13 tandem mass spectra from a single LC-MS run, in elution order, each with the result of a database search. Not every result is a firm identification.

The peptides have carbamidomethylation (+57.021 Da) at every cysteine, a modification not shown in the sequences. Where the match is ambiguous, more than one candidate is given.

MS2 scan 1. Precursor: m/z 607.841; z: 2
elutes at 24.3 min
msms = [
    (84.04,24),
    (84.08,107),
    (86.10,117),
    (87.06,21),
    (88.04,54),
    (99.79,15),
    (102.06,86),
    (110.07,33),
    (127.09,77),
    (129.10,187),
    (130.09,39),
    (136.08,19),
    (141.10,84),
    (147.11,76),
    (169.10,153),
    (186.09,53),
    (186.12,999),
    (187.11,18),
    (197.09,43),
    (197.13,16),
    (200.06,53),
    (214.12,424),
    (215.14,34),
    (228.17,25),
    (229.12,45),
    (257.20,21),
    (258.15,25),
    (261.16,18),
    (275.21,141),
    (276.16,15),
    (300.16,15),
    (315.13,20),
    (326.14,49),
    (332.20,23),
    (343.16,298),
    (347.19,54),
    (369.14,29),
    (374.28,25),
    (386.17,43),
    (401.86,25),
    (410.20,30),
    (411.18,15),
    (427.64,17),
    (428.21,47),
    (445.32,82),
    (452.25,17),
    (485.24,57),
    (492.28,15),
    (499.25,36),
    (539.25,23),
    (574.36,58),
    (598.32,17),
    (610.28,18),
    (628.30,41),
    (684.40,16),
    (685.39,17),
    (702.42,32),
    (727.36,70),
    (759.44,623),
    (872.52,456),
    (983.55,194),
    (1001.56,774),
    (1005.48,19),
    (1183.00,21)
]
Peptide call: NVELGQEAVKK, probability 0.99
Protein: carbonyl reductase (NADPH) (G4VQT7) | Taxon: Schistosoma mansoni
Annotation:
- 84.04: immonium E-18
- 84.08: immonium K-17
- 86.10: immonium L/I
- 87.06: a1
- 102.06: immonium E
- 129.10: y1-18
- 130.09: y1-17
- 147.11: y1
- 186.09: internal GQ
- 186.12: a2
- 197.09: b2-17
- 214.12: b2
- 228.17: internal VK
- 229.12: internal VE
- 257.20: y2-18
- 275.21: y2
- 300.16: internal ELG
- 315.13: internal GQE
- 326.14: b3-17
- 343.16: b3
- 374.28: y3
- 386.17: internal GQEA
- 428.21: internal ELGQ
- 445.32: y4
- 492.28: y9-18^2+
- 574.36: y5
- 684.40: y6-18
- 685.39: y6-17
- 702.42: y6
- 759.44: y7
- 872.52: y8
- 983.55: y9-18
- 1001.56: y9

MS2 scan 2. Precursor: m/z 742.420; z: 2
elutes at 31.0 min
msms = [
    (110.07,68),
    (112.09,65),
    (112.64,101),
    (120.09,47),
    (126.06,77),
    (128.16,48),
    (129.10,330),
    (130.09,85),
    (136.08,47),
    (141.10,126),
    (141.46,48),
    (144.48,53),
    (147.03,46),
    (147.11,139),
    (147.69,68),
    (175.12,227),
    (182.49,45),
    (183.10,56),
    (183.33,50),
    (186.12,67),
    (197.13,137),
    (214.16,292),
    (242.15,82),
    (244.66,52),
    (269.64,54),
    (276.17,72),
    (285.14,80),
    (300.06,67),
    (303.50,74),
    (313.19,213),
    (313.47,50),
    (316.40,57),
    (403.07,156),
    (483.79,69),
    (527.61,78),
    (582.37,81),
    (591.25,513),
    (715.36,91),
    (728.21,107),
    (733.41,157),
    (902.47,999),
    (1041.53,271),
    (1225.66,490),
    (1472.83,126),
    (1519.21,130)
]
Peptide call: QIAIRPTSNINTR, probability 0.90
Protein: SHSP domain-containing protein (A0A5K4F2Q3) | Taxon: Schistosoma mansoni
Annotation:
- 112.09: immonium R-17
- 175.12: y1
- 214.16: a2
- 242.15: b2
- 276.17: y2
- 313.19: b3
- 582.37: b5
- 733.41: precursor-18^2+
- 902.47: y8
- 1041.53: y9-17
- 1225.66: y11-17

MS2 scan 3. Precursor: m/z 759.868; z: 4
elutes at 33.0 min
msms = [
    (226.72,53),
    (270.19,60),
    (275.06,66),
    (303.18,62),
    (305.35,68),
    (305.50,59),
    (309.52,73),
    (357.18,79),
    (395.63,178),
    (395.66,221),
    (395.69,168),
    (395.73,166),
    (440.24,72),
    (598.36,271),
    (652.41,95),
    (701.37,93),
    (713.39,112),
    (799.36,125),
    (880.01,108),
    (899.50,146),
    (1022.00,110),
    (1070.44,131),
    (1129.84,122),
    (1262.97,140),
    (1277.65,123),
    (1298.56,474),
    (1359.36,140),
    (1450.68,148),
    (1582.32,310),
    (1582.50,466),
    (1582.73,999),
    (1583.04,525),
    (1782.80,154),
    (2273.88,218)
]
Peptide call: LSAASKDPDQQLPSATKLDQEEDEHQR, probability 0.60 / none of these, probability 0.40
Annotation:
- 303.18: y2
- 440.24: y3
- 1070.44: y8
- 1298.56: y10

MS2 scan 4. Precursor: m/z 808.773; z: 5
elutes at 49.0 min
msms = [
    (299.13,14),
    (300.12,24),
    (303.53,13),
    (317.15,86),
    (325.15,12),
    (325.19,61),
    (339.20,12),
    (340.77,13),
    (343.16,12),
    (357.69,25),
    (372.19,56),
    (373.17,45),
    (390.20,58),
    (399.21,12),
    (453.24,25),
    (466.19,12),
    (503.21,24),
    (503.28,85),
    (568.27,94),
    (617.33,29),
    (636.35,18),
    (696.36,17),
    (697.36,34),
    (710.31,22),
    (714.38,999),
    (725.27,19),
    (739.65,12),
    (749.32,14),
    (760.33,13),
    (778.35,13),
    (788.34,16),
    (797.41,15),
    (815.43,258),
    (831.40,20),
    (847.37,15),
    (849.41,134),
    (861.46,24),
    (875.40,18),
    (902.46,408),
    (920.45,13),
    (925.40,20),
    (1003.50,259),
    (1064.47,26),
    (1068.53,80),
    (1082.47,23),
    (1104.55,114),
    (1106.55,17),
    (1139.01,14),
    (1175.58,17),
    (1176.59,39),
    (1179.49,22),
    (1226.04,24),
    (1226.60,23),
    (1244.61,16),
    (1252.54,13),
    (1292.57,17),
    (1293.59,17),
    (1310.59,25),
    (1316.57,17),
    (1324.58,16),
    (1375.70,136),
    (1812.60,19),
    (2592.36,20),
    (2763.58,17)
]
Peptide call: SQTDAGDLHHGSYSVLDDEDHIGSQLSATTSTPNLQDK, probability 0.90
Protein: Galectin domain-containing protein (A0A3Q0KNB5) | Taxon: Schistosoma mansoni
Annotation:
- 299.13: b3-18
- 300.12: b3-17
- 317.15: b3
- 325.19: internal PNL
- 357.69: y6^2+
- 372.19: y3-18
- 373.17: y3-17
- 390.20: y3
- 399.21: y7-18^2+
- 453.24: internal PNLQ
- 503.21: b5
- 503.28: y4
- 568.27: internal PNLQD
- 617.33: y5
- 696.36: y6-18
- 697.36: y6-17
- 714.38: y6
- 778.35: b15^2+
- 788.34: b8
- 797.41: y7-18
- 815.43: y7
- 902.46: y8
- 925.40: b9
- 1003.50: y9
- 1104.55: y10
- 1175.58: y11
- 1244.61: y12-18
- 1375.70: y13

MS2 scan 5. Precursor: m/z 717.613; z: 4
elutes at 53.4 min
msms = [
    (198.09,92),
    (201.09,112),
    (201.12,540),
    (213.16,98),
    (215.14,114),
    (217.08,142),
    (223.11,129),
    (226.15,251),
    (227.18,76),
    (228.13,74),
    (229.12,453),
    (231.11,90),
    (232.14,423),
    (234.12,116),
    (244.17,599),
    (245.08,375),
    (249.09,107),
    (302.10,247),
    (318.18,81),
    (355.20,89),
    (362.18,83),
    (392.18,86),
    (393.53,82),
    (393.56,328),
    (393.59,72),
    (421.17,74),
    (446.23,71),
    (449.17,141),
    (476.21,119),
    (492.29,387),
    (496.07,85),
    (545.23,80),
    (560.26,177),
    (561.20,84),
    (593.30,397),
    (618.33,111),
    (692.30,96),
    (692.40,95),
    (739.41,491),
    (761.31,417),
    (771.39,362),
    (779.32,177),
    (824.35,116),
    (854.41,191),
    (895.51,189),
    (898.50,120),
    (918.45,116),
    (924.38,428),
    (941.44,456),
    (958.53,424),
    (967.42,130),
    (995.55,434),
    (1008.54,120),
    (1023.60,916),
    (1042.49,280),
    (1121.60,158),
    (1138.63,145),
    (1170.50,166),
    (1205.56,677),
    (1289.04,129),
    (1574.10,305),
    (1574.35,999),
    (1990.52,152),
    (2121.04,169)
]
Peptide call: LGGTM(+15.99)TDSYLDEGFLLDKRPGVNQPK, probability 0.90
Protein: T-complex protein 1 subunit beta (G4VQK1) | Taxon: Schistosoma mansoni
Annotation:
- 226.15: y2-18
- 228.13: b3
- 244.17: y2
- 302.10: internal DEG
- 318.18: internal GFL
- 355.20: y3-17
- 392.18: internal YLD
- 449.17: internal DEGF
- 476.21: b5
- 593.30: internal PGVNQP
- 692.30: b7
- 739.41: y7
- 761.31: b8-18
- 779.32: b8
- 895.51: y8
- 924.38: b9-18
- 1023.60: y9
- 1121.60: y10-17
- 1138.63: y10
- 1170.50: b11

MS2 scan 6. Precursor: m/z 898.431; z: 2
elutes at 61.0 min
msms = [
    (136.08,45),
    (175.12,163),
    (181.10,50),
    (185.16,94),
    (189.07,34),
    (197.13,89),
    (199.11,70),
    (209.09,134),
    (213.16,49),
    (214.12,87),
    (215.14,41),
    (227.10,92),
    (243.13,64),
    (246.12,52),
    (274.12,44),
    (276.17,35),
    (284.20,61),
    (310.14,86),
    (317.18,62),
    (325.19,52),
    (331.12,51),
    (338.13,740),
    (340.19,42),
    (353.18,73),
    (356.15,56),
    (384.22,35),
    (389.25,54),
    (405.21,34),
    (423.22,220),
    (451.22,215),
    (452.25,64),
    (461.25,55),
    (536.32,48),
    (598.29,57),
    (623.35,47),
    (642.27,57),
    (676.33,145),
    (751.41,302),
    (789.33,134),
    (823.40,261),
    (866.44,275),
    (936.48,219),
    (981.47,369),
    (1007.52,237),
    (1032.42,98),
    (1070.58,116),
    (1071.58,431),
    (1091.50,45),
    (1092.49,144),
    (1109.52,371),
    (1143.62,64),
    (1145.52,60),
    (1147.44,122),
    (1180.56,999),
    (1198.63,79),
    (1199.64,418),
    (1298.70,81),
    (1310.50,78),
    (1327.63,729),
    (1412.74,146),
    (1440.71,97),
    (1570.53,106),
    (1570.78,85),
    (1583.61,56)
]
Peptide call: EPELFAQDDQSFLTR, probability 0.99
Protein: Dynein light intermediate chain (A0A3Q0KLQ5) | Taxon: Schistosoma mansoni
Annotation:
- 175.12: y1
- 197.13: internal LT-18
- 199.11: a2
- 209.09: b2-18
- 215.14: internal LT
- 227.10: b2
- 243.13: internal EL
- 276.17: y2
- 331.12: internal DQS
- 338.13: b3-18
- 340.19: internal PEL
- 356.15: b3
- 389.25: y3
- 451.22: b4-18
- 536.32: y4
- 598.29: b5-18
- 623.35: y5
- 751.41: y6
- 866.44: y7
- 981.47: y8
- 1091.50: y9-18
- 1092.49: y9-17
- 1109.52: y9
- 1180.56: y10
- 1327.63: y11
- 1440.71: y12

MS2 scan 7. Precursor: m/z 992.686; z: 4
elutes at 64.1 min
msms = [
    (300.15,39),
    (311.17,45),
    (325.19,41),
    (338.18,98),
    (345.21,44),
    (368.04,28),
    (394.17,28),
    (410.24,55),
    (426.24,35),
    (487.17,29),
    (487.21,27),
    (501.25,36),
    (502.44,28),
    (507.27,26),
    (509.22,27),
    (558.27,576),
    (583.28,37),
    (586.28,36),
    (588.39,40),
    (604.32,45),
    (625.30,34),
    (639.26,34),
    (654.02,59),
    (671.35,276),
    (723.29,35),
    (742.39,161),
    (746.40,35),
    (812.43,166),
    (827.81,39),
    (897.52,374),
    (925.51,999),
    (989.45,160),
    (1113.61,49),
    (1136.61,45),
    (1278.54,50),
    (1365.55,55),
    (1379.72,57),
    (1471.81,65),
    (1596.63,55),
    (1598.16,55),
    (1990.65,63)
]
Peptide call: AIRDEIGGIPNIEECICPNGYSGSSCESCAIGYYR, probability 0.90
Protein: Laminin subunit alpha-1 (A0A5K4FDV5) | Taxon: Schistosoma mansoni
Annotation:
- 300.15: internal EIG
- 325.19: internal IPN
- 338.18: y2
- 501.25: y3
- 558.27: y4
- 671.35: y5
- 742.39: y6
- 812.43: b8
- 897.52: a9
- 925.51: b9
- 989.45: y8
- 1136.61: b11
- 1365.55: y11
- 1596.63: y14
- 1598.16: y28-18^2+

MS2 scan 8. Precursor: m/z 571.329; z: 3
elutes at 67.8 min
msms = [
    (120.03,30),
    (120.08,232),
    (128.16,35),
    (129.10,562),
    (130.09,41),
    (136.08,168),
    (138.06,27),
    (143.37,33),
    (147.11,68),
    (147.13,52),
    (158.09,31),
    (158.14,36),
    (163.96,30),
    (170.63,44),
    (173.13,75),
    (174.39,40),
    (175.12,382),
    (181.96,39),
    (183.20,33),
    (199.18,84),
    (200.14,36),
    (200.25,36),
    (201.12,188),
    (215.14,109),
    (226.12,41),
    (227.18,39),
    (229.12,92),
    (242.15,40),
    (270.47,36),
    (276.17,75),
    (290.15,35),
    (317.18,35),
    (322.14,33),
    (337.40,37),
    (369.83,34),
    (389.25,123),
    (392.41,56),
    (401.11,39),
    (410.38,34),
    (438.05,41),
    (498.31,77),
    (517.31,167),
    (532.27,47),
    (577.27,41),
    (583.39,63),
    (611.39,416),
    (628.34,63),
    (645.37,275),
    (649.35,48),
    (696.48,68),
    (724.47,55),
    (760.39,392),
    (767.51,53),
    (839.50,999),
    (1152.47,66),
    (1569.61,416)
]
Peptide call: LRDLLLDIDQQLTR, probability 0.99
Annotation:
- 158.09: y1-17
- 175.12: y1
- 199.18: internal LL-28
- 201.12: internal DL-28
- 215.14: internal LT
- 227.18: internal LL
- 229.12: internal DL
- 242.15: internal QL
- 276.17: y2
- 389.25: y3
- 498.31: b4
- 517.31: y4
- 583.39: a5
- 611.39: b5
- 628.34: y5-17
- 645.37: y5
- 696.48: a6
- 724.47: b6
- 760.39: y6
- 839.50: b7

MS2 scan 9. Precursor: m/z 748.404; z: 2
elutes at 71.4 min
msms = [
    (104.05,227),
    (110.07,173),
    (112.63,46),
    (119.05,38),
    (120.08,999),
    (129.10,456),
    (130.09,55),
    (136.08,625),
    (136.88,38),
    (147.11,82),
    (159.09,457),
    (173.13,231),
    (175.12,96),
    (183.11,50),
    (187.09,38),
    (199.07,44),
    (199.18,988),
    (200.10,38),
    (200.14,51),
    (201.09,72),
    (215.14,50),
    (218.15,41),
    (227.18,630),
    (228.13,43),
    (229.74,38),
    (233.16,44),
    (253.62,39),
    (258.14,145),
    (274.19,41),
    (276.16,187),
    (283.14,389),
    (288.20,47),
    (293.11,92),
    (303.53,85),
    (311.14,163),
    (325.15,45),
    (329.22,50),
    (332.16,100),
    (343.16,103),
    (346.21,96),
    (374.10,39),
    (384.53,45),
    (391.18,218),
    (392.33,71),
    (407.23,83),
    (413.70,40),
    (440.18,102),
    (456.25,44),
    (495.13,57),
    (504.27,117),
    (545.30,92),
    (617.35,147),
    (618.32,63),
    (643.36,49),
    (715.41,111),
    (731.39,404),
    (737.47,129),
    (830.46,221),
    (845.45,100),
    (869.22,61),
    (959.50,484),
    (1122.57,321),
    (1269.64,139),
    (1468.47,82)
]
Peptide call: LLFYEVNLLDEK, probability 0.99
Protein: UDP-glucose 4-epimerase (G4VEM1) | Taxon: Schistosoma mansoni
Annotation:
- 120.08: immonium F
- 129.10: y1-18
- 130.09: y1-17
- 136.08: immonium Y
- 147.11: y1
- 199.18: a2
- 200.14: internal NL-28
- 227.18: b2
- 228.13: internal NL
- 258.14: y2-18
- 276.16: y2
- 283.14: internal FY-28
- 293.11: internal YE
- 311.14: internal FY
- 325.15: internal EVN-18
- 343.16: internal EVN
- 391.18: y3
- 440.18: internal FYE
- 456.25: internal EVNL
- 504.27: y4
- 617.35: y5
- 731.39: y6
- 830.46: y7
- 959.50: y8
- 1122.57: y9
- 1269.64: y10

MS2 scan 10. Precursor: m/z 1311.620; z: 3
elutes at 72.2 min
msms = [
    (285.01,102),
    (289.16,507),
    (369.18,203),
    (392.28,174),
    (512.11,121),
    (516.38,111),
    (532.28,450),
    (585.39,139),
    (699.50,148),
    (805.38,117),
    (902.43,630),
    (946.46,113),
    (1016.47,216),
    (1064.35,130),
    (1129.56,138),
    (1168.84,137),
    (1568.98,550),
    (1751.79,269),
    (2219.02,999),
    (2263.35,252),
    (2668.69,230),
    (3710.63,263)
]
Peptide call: FIYANNSIDYGM(+15.99)PIVPGDVVGCYLEINPSADKDNR, probability 0.60 / none of these, probability 0.40
Annotation:
- 289.16: y2
- 369.18: internal VPGD
- 532.28: y4
- 805.38: y7
- 902.43: y8
- 1016.47: y9
- 1129.56: y10
- 1751.79: y15
- 2219.02: y20

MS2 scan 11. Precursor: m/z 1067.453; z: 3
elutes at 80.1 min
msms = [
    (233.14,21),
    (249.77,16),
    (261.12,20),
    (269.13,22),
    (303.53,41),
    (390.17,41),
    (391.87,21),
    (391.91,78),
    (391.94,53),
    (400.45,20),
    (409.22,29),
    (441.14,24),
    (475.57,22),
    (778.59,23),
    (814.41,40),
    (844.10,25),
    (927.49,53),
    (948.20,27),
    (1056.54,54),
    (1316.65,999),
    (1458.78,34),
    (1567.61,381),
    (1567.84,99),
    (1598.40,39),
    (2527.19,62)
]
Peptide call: GACACDEDTGDGSGVMTSIPYEIYLEYAR, probability 0.60 / none of these, probability 0.40
Annotation:
- 261.12: y4-17^2+
- 390.17: internal PYE
- 409.22: y3
- 814.41: y6
- 927.49: y7
- 1056.54: y8
- 1316.65: y10

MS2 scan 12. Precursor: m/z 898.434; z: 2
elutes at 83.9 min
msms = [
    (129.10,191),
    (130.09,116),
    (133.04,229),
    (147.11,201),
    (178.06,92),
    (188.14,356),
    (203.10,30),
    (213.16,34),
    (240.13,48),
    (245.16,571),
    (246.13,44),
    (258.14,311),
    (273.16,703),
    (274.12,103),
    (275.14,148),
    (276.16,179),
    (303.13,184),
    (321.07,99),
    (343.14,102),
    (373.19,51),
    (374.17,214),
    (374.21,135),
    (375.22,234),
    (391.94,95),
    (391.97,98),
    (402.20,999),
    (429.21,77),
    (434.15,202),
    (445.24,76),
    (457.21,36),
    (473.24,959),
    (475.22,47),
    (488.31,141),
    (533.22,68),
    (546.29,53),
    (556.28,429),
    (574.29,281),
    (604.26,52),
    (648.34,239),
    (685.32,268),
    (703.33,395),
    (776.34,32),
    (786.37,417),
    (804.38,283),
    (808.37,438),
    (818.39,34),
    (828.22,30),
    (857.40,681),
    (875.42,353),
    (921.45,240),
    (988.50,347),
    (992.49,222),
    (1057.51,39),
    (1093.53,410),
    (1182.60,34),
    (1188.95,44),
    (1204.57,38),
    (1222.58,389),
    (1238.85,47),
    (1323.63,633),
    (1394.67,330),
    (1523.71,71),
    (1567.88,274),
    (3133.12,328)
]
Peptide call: RPNM(+15.99)FNVLDHDFFK, probability 0.90
Protein: Serine/threonine-protein kinase PLK (Q5UES2) | Taxon: Schistosoma mansoni
Annotation:
- 129.10: y1-18
- 130.09: y1-17
- 147.11: y1
- 429.21: b7-18^2+
- 556.28: y4
- 776.34: b6
- 808.37: y6
- 857.40: b7-18
- 875.42: b7
- 921.45: y7
- 988.50: b8
- 1222.58: b10-18

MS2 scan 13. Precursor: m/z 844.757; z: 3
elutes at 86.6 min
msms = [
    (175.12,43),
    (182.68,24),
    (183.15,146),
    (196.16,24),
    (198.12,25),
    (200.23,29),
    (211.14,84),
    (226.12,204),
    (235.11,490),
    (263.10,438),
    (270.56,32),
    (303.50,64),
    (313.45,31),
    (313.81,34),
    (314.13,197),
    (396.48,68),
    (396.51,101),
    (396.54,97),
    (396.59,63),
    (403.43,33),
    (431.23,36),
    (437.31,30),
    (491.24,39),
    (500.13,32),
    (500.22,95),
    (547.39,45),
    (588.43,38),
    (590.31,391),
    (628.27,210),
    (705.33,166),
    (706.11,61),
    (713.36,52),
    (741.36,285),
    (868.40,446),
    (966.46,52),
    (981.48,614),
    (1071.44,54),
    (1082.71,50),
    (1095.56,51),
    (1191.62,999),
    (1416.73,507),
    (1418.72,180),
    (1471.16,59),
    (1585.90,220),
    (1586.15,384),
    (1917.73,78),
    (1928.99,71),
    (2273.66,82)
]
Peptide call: DFIPTDWQLPQPILYDVQMGR, probability 0.90
Protein: Putative flightless-I (A0A3Q0KS46) | Taxon: Schistosoma mansoni
Annotation:
- 175.12: y1
- 183.15: internal IP-28
- 198.12: internal PQ-28
- 211.14: internal IP
- 226.12: internal PQ
- 235.11: a2
- 263.10: b2
- 314.13: internal PTD
- 491.24: y4
- 500.22: internal PTDW
- 590.31: y5
- 628.27: internal PTDWQ
- 705.33: y6
- 741.36: internal PTDWQL
- 868.40: y7
- 981.48: y8
- 1191.62: y10
- 1416.73: y12

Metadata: Sample origin: Schistosoma mansoni. The sample: material: esophageal fragment; time: adult, 45 days after mouse infection. Proteolysis: trypsin.